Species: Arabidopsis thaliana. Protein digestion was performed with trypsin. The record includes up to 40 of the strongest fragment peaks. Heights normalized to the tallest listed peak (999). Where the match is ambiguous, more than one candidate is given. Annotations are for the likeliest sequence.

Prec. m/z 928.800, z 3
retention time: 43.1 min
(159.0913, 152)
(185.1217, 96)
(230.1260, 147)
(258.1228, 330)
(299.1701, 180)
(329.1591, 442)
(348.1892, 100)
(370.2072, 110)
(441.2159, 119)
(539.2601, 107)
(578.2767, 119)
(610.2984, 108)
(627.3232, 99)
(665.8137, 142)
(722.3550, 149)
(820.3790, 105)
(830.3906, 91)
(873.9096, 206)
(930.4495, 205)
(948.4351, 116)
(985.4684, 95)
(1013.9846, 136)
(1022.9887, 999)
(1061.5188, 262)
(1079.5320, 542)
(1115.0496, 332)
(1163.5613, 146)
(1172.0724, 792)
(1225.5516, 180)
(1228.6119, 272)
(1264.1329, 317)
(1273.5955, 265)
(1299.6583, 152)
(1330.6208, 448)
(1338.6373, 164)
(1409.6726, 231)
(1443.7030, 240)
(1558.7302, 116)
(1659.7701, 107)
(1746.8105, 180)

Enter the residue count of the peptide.
25 residues in total.

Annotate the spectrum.
mz,ion
441.22,y3 +HER
578.28,y4 +H
820.38,y6 +NQ
948.44,y7 +Q
1061.52,y8 +L
1273.60,y10 +PD
1330.62,y11 +G
665.81,y11++
1443.70,y12 +L
722.36,y12++
1558.73,y13 +D
1659.77,y14 +T
830.39,y14++
1746.81,y15 +S
873.91,y15++
930.45,y16++ +L
1022.99,y18++ +GQ
1079.53,y19++ +I
1115.05,y20++ +A
1172.07,y21++ +N
1228.61,y22++ +I
1264.13,y23++ +A
1299.66,y24++ +A
258.12,b2 +WA
329.16,b3 +A
627.32,b6 +INA
985.47,y17-H2O++
1013.98,y18-H2O++
539.26,b5-NH3
610.30,b6-NH3
230.13,a2
299.17,internal AIN
370.21,internal AAIN
159.09,imm. W

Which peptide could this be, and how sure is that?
{"WAAINAIGQLSTDLGPDLQNQHHER": "99%"}
Looks chimeric with: LAYVALDYEQELETAK (2+), giving b3 348.19, y10 1225.55, y11 1338.64, y12 1409.67